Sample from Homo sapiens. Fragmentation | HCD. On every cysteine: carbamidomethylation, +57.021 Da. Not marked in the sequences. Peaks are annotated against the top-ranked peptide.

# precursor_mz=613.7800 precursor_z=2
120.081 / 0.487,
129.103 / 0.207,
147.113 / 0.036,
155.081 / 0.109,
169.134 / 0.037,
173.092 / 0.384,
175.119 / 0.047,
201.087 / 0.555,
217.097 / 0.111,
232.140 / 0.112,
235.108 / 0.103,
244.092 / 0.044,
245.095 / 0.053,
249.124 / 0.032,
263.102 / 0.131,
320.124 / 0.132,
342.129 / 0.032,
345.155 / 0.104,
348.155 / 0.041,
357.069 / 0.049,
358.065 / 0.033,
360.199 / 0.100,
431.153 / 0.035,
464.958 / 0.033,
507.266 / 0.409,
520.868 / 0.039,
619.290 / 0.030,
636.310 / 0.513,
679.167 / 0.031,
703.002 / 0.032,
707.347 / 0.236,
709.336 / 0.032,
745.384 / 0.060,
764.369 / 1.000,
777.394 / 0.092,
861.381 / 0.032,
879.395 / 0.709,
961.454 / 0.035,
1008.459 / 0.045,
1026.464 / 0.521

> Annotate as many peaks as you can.
175.12 is y1; 232.14 is y2; 360.20 is y3; 507.27 is y4; 636.31 is y5; 707.35 is y6; 764.37 is y7; 879.40 is y8; 1026.46 is y9; 201.09 is b2; 348.16 is b3; 619.29 is y5-NH3; 861.38 is y8-H2O; 1008.46 is y9-H2O; 173.09 is a2; 235.11 is FD-CO internal; 244.09 is DGA internal; 263.10 is FD internal; 320.12 is FDG internal; 120.08 is F immonium

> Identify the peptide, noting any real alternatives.
AEFDGAEFQGR (highly likely, 90%)

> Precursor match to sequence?
Against the calculated m/z of 613.7755, the error is +7.4 ppm.